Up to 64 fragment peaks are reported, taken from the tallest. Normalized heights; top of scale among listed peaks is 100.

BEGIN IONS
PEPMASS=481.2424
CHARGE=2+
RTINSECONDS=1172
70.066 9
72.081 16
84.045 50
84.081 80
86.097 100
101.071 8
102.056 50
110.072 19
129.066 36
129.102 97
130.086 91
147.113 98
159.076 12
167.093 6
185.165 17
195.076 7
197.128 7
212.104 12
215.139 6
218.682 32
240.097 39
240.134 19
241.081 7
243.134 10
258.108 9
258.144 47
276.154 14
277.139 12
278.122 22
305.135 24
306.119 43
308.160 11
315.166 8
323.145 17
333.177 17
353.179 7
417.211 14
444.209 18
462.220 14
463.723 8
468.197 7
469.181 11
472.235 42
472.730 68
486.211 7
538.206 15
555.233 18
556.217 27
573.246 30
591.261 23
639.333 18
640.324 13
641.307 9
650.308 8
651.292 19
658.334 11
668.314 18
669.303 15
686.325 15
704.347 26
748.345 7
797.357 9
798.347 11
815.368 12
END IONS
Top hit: QH[Carbamidomethyl]YSLEK, 90%
PTMs: carbamidomethylation on H2
Calculated monoisotopic mass: 960.4665 Da
Matched intensity: 72%
Bonds covered: 6 of 6
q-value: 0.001
Source protein: Stretchin-Mlck, isoform U (Strn-Mlck, A0A0B4KG35)
Location: 5979-5985
Taxon: Drosophila melanogaster
Peak identities: {"y1": 147.113, "y2": 276.154, "y5": 639.333, "y6(2+)": 417.211, "b2": 323.145, "b3": 486.211, "b4": 573.246, "b5": 686.325, "b6": 815.368, "y1-H2O": 129.102, "y1-NH3": 130.086, "y2-H2O": 258.144, "b2-H2O": 305.135, "b2-NH3": 306.119, "b3-H2O": 468.197, "b3-NH3": 469.181, "b4-H2O": 555.233, "b4-NH3": 556.217, "b4-H2O(2+)": 278.122, "b5-H2O": 668.314, "b5-NH3": 669.303, "b6-H2O": 797.357, "b6-NH3": 798.347, "a1": 101.071, "a5": 658.334, "precursor-H2O(2+)": 472.235, "precursor-NH3(2+)": 472.730, "internal-LE-CO": 215.139, "internal-LE": 243.134, "E-H2O immonium": 84.045, "K-NH3 immonium": 84.081, "L/I immonium": 86.097, "E immonium": 102.056, "H immonium": 110.072}

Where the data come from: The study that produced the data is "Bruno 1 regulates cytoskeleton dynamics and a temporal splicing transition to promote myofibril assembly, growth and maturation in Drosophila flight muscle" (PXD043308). Source species: Drosophila melanogaster. Sample details: material: flight muscle. The protease used was trypsin. Mass spectrometer: Q Exactive HF. Fragmentation method: HCD.